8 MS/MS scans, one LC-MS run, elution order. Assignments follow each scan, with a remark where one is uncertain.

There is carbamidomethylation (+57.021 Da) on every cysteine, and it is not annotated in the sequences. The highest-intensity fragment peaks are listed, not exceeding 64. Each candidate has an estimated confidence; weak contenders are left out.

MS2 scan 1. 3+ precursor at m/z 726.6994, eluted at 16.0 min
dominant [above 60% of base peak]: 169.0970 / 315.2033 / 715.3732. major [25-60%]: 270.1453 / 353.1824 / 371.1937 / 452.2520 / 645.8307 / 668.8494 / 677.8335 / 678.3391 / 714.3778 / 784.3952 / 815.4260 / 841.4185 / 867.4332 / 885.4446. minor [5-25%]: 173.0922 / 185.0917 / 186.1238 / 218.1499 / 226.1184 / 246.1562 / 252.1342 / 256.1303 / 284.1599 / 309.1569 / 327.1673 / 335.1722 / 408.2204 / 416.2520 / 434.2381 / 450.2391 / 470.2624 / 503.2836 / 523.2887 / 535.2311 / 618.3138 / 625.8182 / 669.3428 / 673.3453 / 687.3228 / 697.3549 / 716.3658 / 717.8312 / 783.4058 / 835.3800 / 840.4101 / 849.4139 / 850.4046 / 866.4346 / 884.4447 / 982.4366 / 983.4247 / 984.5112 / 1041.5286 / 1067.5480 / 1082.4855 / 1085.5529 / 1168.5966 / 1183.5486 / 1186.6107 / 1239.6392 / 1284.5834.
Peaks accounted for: nothing assigned
Leading candidate: not identified

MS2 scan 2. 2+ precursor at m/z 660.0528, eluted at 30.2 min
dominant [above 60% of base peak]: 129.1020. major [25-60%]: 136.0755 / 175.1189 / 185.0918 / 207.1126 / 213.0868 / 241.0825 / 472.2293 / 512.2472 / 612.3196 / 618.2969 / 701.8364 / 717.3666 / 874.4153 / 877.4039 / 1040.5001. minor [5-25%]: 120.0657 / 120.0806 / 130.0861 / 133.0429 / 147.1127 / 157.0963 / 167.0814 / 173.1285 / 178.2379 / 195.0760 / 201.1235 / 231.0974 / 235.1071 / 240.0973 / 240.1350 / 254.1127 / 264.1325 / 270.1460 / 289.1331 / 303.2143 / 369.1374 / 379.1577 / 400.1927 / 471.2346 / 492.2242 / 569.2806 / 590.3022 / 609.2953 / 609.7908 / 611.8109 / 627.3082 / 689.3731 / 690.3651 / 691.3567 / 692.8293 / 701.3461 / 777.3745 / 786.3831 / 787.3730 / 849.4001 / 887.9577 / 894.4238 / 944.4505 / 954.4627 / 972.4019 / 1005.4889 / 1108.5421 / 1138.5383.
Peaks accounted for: nothing assigned
Leading candidate: none found

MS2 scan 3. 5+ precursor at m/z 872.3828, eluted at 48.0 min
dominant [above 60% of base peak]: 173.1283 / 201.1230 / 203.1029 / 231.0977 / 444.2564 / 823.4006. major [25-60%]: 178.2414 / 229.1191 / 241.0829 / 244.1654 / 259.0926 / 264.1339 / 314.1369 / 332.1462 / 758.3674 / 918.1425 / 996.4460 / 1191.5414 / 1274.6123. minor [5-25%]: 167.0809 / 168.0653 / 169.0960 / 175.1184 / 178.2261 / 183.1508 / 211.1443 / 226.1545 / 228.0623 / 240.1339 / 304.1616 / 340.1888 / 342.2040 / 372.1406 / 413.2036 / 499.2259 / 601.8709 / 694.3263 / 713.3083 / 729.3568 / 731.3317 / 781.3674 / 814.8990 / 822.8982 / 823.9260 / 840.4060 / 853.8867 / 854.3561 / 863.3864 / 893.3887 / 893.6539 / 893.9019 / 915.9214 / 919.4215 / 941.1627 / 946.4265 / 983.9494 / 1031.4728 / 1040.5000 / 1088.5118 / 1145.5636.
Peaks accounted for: nothing assigned
Leading candidate: none found

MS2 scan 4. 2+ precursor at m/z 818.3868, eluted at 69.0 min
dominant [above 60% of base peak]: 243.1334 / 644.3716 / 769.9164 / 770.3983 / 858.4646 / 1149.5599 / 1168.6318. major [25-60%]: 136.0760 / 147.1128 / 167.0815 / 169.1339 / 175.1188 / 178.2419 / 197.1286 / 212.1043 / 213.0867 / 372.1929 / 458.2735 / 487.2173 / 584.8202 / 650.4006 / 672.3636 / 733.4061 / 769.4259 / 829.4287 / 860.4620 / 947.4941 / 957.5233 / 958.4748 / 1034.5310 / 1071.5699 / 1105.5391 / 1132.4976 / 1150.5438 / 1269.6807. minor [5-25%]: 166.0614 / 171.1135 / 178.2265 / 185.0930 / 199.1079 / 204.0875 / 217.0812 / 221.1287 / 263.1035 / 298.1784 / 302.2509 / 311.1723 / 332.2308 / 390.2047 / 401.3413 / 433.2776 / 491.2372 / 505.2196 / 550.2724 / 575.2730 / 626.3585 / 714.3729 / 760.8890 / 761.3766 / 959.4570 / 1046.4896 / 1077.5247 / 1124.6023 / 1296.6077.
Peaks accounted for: nothing assigned
Leading candidate: unassigned

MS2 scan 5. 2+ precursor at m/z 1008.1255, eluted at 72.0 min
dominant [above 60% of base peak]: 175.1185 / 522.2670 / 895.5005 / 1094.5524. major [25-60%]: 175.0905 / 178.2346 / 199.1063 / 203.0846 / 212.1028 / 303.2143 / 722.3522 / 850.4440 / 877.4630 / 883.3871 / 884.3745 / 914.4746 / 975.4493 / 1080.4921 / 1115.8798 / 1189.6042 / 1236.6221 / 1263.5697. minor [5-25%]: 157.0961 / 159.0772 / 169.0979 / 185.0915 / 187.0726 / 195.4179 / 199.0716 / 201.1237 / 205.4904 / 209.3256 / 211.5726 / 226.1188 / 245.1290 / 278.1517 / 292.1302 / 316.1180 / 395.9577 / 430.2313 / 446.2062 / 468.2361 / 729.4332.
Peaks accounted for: nothing assigned
Leading candidate: unknown

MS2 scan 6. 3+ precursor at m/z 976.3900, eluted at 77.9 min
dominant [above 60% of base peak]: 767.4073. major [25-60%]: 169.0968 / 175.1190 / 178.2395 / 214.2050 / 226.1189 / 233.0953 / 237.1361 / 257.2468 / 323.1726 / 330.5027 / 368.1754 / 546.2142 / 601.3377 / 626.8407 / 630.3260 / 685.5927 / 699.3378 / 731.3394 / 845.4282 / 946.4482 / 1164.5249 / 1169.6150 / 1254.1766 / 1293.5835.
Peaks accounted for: nothing assigned
Leading candidate: no reliable match

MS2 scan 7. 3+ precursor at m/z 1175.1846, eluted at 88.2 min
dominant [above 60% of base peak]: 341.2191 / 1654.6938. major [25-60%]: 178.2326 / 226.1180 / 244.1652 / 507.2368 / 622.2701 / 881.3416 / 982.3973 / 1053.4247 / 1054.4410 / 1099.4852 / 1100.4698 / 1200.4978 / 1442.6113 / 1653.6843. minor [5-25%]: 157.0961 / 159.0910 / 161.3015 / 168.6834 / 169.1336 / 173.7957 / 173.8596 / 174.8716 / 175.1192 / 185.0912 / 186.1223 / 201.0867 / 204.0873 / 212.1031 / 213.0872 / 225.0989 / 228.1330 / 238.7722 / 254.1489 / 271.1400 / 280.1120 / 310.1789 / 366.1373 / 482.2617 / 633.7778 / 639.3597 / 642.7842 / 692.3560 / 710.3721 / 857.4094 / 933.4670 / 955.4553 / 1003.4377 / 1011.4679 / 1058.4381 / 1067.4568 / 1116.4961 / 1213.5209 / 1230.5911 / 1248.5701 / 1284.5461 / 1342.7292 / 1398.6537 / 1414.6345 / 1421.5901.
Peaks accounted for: nothing assigned
Leading candidate: unassigned

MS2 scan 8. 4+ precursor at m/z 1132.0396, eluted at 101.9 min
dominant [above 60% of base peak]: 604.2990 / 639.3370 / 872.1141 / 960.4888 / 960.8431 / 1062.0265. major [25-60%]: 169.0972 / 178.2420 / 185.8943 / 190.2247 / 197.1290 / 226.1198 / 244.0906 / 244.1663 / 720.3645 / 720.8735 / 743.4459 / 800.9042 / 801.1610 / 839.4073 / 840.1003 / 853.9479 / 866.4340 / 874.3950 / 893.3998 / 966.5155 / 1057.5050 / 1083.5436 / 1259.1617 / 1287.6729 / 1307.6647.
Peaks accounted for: nothing assigned
Leading candidate: no reliable match

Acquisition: Taxonomy: Mus musculus. Conditions of this sample: strain: C57; material: sensorimotor cortex homogenate; treatment: monomeric alpha-synuclein (control); time: 3 months post-injection; extract: phosphopeptide enrichment (PolyMAC). Enzyme used for proteolysis: trypsin. The fragmentation method was HCD, and the measurements were made on Orbitrap Fusion Lumos.